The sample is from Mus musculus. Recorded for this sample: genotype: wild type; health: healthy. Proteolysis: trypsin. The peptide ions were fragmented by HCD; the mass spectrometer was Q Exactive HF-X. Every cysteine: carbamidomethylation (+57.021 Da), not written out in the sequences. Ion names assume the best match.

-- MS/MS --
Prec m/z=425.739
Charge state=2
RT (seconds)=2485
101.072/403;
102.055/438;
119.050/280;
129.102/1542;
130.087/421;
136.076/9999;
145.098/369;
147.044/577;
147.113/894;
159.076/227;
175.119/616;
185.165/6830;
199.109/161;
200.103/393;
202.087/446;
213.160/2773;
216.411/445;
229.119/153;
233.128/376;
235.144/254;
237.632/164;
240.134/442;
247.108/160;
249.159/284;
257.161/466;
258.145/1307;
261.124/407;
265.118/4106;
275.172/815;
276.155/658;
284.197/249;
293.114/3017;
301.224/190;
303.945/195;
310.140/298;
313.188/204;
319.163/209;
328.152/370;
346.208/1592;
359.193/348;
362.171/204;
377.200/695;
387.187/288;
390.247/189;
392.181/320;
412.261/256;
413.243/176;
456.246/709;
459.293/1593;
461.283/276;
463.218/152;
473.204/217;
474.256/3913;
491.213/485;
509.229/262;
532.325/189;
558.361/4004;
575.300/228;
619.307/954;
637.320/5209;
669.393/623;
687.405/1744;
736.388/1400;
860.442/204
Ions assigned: 147.113 [y1 +K], 275.172 [y2 +Q], 346.208 [y3 +A], 459.293 [y4 +L], 558.361 [y5 +V], 687.405 [y6 +E], 293.114 [b2 +YE], 392.181 [b3 +V], 129.102 [y1-H2O], 130.087 [y1-NH3], 257.161 [y2-H2O], 258.145 [y2-NH3], 669.393 [y6-H2O], 265.118 [a2], 200.103 [internal AQ], 229.119 [internal EV], 284.197 [internal VLA], 313.188 [internal LAQ], 413.243 [internal EVLA], 101.072 [Imm-Q], 102.055 [Imm-E], 136.076 [Imm-Y]
First choice: YEVLAQK
Confidence: confident
Alternative assignments: none
Modifications: none | Explained intensity: 51% | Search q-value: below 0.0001 | From protein: Keratin, type I cytoskeletal 20 (Krt20, Q9D312) | Protein positions: 253-259 | Measured neutral mass: 849.463 Da
Likely also present: IVYPTEK, charge 2, m/z 425.24; its peaks: 213.160 [b2], 276.155 [y2], 377.200 [y3], 474.256 [y4], 637.320 [y5], 736.388 [y6]